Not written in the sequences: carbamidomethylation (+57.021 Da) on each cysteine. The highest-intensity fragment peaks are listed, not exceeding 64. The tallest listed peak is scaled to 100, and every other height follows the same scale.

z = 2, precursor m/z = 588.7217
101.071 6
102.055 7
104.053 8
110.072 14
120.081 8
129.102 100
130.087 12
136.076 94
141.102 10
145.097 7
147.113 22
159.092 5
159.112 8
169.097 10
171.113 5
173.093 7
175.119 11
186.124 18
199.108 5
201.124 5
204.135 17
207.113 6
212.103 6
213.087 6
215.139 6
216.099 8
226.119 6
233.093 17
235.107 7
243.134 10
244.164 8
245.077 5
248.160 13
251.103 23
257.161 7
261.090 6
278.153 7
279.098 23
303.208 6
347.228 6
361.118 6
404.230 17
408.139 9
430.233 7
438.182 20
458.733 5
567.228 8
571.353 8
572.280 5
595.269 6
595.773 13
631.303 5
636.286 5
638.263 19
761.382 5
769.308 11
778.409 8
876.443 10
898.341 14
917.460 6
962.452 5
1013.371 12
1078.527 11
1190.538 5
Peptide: YDEMAECMK
Confidence: confident
Modifications: only the fixed ones | Chemical formula: C47H73N11O18S3 | Monoisotopic mass: 1175.4297 Da | Explained intensity: 51% | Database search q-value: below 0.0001 | Source protein: 14-3-3 domain-containing protein (DPMN_062437, A0A9D4C8W1) | Position in protein: 21-29
Fragment matches: imm. E (102.055) | imm. M (104.053) | y1-H2O (129.102) | y1-NH3 (130.087) | imm. Y (136.076) | y1 (147.113) | a2 (251.103) | b2-H2O (261.090) | y2 (278.153) | b2 (279.098) | AEC internal (361.118) | b3 (408.139) | y3 (438.182) | y4 (567.228) | y5 (638.263) | y6 (769.308) | y7 (898.341) | y8 (1013.371)

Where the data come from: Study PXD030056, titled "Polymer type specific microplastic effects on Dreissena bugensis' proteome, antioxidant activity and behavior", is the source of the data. The sample was taken from Dreissena rostriformis bugensis. Digestive gland lysed in urea/thiourea/CHAPS buffer, sonicated, reduced, alkylated and trypsin-digested in solution; nano-LC on PepMap C18 (50 cm) with 170 min gradient; Q Exactive HF-X data-dependent acquisition, top 15. Recorded for this sample: material: digestive gland. Proteins were digested with trypsin. Instrument for these spectra: Q Exactive HF-X.